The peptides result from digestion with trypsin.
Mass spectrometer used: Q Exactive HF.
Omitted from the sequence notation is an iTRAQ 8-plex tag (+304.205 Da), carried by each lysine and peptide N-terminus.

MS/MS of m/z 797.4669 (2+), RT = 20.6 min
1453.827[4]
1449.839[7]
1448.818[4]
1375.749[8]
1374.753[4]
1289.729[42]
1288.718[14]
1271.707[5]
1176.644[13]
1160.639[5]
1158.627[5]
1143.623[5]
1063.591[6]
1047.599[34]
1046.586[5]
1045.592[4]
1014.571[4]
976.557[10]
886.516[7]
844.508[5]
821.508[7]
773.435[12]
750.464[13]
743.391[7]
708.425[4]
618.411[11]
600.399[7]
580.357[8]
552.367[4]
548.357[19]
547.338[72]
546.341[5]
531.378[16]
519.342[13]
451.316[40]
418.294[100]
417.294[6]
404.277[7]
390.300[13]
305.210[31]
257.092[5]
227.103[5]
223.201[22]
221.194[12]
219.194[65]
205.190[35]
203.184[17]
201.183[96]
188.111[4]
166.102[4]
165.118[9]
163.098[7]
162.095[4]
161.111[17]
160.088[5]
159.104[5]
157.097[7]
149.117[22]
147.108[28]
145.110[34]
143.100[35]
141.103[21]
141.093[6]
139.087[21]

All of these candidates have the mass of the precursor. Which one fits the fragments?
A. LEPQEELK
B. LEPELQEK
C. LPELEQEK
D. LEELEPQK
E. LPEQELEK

The peptide is LEPELQEK (B). b and y ions matched: 6 for A, 12 for B, 8 for C, 6 for D and 6 for E.

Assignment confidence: high, 99%
Fragment matches: 418.29: b1 | 547.34: b2 | 451.32: y1 | 1047.60: y6 | 305.21: whole tag | 519.34: a2 | 390.30: a1 | 1176.64: y7 | 773.44: b4 | 580.36: y2 | 886.52: b5 | 821.51: y4 | 1158.63: y7-H2O | 1143.62: b7 | 708.43: y3 | 1014.57: b6